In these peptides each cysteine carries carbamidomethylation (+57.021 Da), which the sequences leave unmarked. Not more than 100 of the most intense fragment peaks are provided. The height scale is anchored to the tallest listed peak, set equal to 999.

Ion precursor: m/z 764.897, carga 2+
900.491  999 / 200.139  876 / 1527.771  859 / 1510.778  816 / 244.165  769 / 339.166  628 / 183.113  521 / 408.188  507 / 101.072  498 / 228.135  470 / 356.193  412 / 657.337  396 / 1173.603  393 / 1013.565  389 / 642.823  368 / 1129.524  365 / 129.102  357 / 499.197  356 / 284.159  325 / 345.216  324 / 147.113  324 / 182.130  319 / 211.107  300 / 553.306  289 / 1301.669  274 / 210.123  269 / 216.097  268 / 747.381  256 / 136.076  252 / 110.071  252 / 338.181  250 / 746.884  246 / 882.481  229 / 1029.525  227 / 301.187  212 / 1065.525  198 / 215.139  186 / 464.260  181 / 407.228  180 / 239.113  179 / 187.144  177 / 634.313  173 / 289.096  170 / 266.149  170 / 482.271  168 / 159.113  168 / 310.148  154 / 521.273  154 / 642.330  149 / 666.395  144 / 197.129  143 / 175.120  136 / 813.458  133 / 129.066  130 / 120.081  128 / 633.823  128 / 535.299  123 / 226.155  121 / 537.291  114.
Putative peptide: QVQCISFIAHTPK [firm]
Modified residues: only the fixed ones; Share of listed intensity explained: 62%; Bond coverage: 11 of 12; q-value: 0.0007; Measured neutral mass: 1527.779 Da; Order taken from the database: Q1-V2
Peak labels: 101.072 is a1, 110.071 is imm. H, 120.081 is imm. F, 129.102 is y1-H2O, 147.113 is y1, 200.139 is a2, 210.123 is b2-H2O, 211.107 is b2-NH3, 226.155 is y2-H2O, 228.135 is b2, 239.113 is internal HT, 244.165 is y2, 289.096 is internal QC, 310.148 is internal AHT, 338.181 is b3-H2O, 339.166 is b3-NH3, 345.216 is y3, 356.193 is b3, 407.228 is y7^2, 464.260 is y4-H2O, 482.271 is y4, 499.197 is b4-NH3, 535.299 is y5-H2O, 553.306 is y5, 634.313 is b11-H2O^2, 642.330 is y11-H2O^2, 642.823 is y11-NH3^2, 666.395 is y6, 813.458 is y7, 882.481 is y8-H2O, 900.491 is y8, 1013.565 is y9, 1029.525 is b9-H2O, 1173.603 is y10, 1301.669 is y11

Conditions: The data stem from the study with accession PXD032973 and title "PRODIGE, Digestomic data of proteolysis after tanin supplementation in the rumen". Sampled organism(s): Medicago x varia. Digest: trypsin.